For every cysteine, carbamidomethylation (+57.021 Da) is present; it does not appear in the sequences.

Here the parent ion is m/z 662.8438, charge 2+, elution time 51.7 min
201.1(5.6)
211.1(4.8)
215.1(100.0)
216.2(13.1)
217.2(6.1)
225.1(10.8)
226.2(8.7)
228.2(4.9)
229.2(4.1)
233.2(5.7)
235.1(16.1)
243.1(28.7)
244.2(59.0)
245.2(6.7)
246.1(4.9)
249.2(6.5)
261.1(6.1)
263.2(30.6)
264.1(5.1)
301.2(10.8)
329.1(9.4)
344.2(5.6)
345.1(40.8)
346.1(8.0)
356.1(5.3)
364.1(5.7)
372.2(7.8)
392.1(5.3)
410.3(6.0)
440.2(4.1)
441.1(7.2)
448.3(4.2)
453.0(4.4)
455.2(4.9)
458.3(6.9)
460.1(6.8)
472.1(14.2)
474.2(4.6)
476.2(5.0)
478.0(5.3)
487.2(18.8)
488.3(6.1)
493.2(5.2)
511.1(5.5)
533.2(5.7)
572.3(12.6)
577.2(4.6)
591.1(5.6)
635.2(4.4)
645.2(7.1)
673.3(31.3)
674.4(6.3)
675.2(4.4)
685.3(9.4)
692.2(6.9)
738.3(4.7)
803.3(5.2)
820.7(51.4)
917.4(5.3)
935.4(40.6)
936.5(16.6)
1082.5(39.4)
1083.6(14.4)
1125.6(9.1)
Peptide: ELFDFTNITPK, very strong, 99%
Modified residues: none
Chemical formula: C62H93N13O19
Calculated mass: 1323.6711 Da
Error: +1.5 ppm
Cleavages seen: 7 of 10
Protein match: Putative major teichoic acid biosynthesis protein C (tagC, P27622)
Position in protein: 5-15
Species: Bacillus subtilis
Neutral mass: 1323.673 Da
Fragment matches:
m/z 215.1: a2
m/z 225.1: b2-H2O
m/z 243.1: b2
m/z 244.2: y2
m/z 345.1: y3
m/z 372.2: b3-H2O
m/z 440.2: y4-H2O
m/z 458.3: y4
m/z 487.2: b4-H2O
m/z 488.3: b4-H2O 13C
m/z 572.3: y5
m/z 673.3: y6
m/z 674.4: y6 13C
m/z 803.3: y7-NH3
m/z 917.4: y8-H2O
m/z 935.4: y8
m/z 936.5: y8 13C
m/z 1082.5: y9
m/z 1083.6: y9 13C

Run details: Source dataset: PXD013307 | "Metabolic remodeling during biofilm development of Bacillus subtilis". The biological material was derived from Bacillus subtilis subsp. subtilis NCIB 3610 = ATCC 6051 = DSM 10. The sample: strain: NCIB 3610; material: pellicle biofilm cells; time: 32 h. enzyme=trypsin. Fragmentation: HCD. The fragment scans are low resolution (about ±0.5 m/z).